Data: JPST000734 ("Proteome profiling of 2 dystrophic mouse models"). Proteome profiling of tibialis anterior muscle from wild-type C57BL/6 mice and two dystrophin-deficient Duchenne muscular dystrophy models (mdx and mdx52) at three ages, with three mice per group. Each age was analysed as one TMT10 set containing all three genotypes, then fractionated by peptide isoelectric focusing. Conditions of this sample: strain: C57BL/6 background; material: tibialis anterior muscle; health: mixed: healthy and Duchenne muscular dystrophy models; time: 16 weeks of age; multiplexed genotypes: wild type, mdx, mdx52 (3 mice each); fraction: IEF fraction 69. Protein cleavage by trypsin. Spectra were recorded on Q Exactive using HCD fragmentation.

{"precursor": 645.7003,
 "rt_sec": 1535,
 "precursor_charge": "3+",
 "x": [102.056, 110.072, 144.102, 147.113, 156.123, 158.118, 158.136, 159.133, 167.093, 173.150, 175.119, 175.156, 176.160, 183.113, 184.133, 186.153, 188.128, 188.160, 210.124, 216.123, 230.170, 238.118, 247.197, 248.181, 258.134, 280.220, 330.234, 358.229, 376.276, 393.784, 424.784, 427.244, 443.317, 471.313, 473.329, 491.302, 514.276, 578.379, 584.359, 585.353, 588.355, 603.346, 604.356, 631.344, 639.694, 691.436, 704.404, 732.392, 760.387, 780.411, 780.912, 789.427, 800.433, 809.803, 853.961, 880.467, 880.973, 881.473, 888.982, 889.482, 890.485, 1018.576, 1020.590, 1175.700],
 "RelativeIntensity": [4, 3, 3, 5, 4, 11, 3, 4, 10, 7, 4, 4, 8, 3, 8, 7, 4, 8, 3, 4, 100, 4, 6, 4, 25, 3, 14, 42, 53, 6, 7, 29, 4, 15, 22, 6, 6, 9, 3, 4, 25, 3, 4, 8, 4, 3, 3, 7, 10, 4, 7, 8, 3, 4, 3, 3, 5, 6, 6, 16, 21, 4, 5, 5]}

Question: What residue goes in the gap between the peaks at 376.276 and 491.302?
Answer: The gap equals 115.026 and corresponds to aspartate (D), which has a residue mass of 115.027.

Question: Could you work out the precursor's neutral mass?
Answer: Neutral mass: 1934.079 Da; formula: (m/z − 1.00728) × 3.

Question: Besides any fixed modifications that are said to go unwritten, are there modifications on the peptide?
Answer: Yes. Modification(s): a TMT 6/10/11-plex tag on the N-terminus, carbamidomethylation on C3, a TMT 6/10/11-plex tag on K8 and a TMT 6/10/11-plex tag on K10.

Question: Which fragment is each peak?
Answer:
y1: 376.276
y2: 491.302
y3(2+): 424.784
y6: 1175.700
y6(2+): 588.355
y9(2+): 789.427
b1: 358.229
b2: 471.313
b3: 631.344
b4: 760.387
b9(2+): 780.411
a1: 330.234
a2: 443.317
a3: 603.346
a4: 732.392
p-H2O(3+): 639.694
int(PTEK[TMT6plex]D): 800.433
imm. E: 102.056
tag ion: 230.170
b9(2+) iso1: 780.912

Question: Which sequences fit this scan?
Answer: [TMT6plex]-QIC[Carbamidomethyl]EPTEK[TMT6plex]DK[TMT6plex], probability 0.99